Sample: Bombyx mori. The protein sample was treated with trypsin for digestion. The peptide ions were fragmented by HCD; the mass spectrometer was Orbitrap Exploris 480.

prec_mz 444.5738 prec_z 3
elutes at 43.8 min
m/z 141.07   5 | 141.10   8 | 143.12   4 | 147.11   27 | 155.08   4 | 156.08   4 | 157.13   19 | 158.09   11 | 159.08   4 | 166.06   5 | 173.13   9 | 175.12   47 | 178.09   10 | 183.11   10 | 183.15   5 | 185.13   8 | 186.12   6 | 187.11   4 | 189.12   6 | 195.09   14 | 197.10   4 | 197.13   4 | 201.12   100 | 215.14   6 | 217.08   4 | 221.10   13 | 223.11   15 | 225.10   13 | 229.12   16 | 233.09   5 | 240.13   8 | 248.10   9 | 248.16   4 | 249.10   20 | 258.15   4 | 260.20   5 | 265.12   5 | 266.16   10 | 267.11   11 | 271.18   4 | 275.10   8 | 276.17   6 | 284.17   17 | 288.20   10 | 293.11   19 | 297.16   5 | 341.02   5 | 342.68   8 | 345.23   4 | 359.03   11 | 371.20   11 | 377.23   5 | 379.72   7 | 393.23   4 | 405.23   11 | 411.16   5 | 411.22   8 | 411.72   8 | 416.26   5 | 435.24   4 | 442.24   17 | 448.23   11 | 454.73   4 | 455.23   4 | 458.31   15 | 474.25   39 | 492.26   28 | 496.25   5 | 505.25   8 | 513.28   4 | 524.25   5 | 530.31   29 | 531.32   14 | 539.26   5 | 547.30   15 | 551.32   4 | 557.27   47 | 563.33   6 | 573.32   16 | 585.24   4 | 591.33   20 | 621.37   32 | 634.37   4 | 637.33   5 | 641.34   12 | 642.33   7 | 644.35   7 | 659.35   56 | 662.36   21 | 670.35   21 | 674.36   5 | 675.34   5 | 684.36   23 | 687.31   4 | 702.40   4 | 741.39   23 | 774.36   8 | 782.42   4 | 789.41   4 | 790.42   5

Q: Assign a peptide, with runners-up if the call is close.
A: HGPISVAIDASHK 0.99

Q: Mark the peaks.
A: y(1) at 147.11; b(2) at 195.09; SVA-18 internal at 240.13; SVA internal at 258.15; y(2)-18 at 266.16; y(2) at 284.17; y(3) at 371.20; b(4) at 405.23; DASH internal at 411.16; y(4) at 442.24; b(5)-18 at 474.25; b(5) at 492.26; y(5)-18 at 539.26; y(5) at 557.27; a(6) at 563.33; b(6)-18 at 573.32; b(6) at 591.33; a(7) at 634.37; b(7)-18 at 644.35; b(7) at 662.36; y(6) at 670.35; y(7) at 741.39

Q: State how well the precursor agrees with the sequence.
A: The error is +0.2 ppm, given a calculated m/z of 444.5737.

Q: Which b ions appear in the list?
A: b2, b4, b5, b6 and b7.

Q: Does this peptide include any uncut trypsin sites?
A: No site was missed.